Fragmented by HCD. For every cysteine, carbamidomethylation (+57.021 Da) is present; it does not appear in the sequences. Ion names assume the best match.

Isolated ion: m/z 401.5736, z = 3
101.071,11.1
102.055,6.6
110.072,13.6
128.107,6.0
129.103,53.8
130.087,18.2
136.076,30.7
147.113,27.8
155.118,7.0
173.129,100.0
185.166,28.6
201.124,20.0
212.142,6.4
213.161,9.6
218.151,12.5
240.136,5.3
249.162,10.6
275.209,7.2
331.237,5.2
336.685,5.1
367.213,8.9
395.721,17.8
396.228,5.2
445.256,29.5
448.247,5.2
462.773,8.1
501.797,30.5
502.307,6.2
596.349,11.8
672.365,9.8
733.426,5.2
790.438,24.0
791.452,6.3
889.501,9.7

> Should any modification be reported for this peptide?
Modifications to report: none.

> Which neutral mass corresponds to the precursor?
Neutral mass: 1201.699 Da; formula: (m/z − 1.00728) × 3.

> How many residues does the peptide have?
Length: 11 residues.

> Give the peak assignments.
- y(1), 147.113
- y(2), 218.151
- y(3), 331.237
- y(5), 596.349
- y(6)++, 367.213
- y(7), 790.438
- y(7)++, 395.721
- y(8), 889.501
- y(8)++, 445.256
- y(9)++, 501.797
- b(2), 201.124
- y(1)-H2O, 129.103
- y(1)-NH3, 130.087
- a(2), 173.129
- int(VI-CO), 185.166
- int(VI), 213.161
- imm. Q, 101.071
- imm. H, 110.072

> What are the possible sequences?
TVIVGHHQLAK (0.99)

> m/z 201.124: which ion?
m/z: 201.124 | Ion: b(2) | Description: the first 2 residues (TV), charge 1+

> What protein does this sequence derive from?
Steroid 17-alpha-hydroxylase/17,20 lyase (CYP17A1, P05093), residues 73 to 83.

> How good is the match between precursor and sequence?
Error +4.8 ppm vs. calculated m/z 401.5717.

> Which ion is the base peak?
Ion: a(2). m/z: 173.129. Corresponds to the first 2 residues (TV), charge 1+, minus CO.